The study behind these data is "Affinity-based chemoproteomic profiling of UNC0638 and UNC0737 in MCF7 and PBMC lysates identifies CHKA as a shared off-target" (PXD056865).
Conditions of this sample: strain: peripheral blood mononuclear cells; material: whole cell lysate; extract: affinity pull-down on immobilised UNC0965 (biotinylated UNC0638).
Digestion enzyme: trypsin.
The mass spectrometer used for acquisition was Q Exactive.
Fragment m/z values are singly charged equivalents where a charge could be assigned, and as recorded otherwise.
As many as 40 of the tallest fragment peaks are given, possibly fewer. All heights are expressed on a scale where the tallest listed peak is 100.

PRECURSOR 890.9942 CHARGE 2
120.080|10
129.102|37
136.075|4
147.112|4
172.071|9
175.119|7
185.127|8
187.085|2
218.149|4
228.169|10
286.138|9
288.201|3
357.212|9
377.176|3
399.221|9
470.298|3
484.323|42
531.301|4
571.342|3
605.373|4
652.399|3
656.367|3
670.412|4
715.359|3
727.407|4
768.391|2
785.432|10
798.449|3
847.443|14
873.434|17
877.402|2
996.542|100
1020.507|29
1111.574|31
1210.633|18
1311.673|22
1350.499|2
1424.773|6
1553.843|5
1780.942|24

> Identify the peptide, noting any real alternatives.
#1 VKELTVDPTAAGDVRPI (confidence 0.99)

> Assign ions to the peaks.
[(228.169, "b2"), (357.212, "b3"), (470.298, "b4"), (484.323, "y4"), (571.342, "b5"), (652.399, "b6-H2O"), (656.367, "y6"), (670.412, "b6"), (727.407, "y7"), (785.432, "b7"), (798.449, "y8"), (996.542, "y10"), (1111.574, "y11"), (1210.633, "y12"), (1311.673, "y13"), (1424.773, "y14")]

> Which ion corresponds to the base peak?
Peak at m/z 996.542, assigned y10: the last 10 residues (PTAAGDVRPI), charge 1+.

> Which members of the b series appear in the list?
b2, b3, b4, b5, b6 and b7.

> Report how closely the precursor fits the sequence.
The expected m/z is 890.9938, making the error +0.4 ppm.

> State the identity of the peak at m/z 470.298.
m/z 470.298 corresponds to b4, i.e. the first 4 residues (VKEL), charge 1+.